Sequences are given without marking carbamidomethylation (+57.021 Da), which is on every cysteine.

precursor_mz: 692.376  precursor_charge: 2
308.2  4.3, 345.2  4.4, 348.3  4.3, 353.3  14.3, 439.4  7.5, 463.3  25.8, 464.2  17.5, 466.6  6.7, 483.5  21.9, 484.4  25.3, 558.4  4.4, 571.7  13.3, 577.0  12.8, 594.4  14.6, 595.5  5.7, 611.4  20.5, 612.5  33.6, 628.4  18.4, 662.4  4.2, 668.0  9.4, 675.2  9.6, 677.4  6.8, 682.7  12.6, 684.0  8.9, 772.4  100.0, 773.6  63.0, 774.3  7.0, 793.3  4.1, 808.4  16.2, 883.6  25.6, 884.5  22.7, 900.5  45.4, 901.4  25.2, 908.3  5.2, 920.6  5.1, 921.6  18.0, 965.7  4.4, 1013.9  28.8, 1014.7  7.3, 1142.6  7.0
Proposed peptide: GALQIQ[Deamidated]PVLDNSK (low); GALQ[Deamidated]IQPVLDNSK (low)
Taxon: Serendipita vermifera
Fragment assignments for the first candidate:
m/z 772.4: y7
m/z 612.5: b6
m/z 463.3: y4
m/z 883.6: y8-H2O
m/z 483.5: b5
m/z 628.4: y11^2
m/z 921.6: b9
m/z 808.4: b8
m/z 594.4: b6-H2O
m/z 353.3: b4-NH3
m/z 571.7: y10^2
m/z 675.2: y6
m/z 1142.6: y10
m/z 595.5: b6-H2O+i
m/z 558.4: y5-H2O
m/z 348.3: y3

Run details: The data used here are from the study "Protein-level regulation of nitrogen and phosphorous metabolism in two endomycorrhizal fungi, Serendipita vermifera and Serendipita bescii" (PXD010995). Sample species: Serendipita vermifera MAFF 305830. Sample conditions: method: 2D LC-MS/MS, LTQ Orbitrap. The protein sample was treated with trypsin for digestion. Fragments were measured at unit resolution, so match them within 0.5 m/z.